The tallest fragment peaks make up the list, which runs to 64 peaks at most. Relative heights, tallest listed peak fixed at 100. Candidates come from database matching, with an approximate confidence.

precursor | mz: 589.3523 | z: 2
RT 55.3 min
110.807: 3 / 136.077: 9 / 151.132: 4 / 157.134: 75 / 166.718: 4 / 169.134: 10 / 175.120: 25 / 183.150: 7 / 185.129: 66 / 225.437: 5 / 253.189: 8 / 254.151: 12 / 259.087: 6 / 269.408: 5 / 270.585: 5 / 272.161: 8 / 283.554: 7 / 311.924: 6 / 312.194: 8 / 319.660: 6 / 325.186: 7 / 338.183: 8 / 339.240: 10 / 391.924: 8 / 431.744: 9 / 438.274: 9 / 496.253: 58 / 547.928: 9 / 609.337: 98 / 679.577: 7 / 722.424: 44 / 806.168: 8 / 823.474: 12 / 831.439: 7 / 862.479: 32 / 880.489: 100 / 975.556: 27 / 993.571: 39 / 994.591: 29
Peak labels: y1 (175.120), y2 (338.183), y4 (496.253), y5 (609.337), y6 (722.424), y7 (823.474), y8 (880.489), y9 (993.571), b2 (185.129), y8-H2O (862.479), y8-H2O²⁺ (431.744), b5-H2O (438.274), a2 (157.134), int. LGT-H2O (254.151), int. LGT (272.161), immonium Y (136.077)
Proposed sequence: ALLGTIISAYR
Match probability: 99%
Modifications: none
Backbone bonds with an ion: 8 of 10
Source protein: E3 ubiquitin-protein ligase AMFR (AMFR, Q9UKV5)
Organism: Homo sapiens

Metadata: The sample comes from Homo sapiens. Fragmentation type: HCD.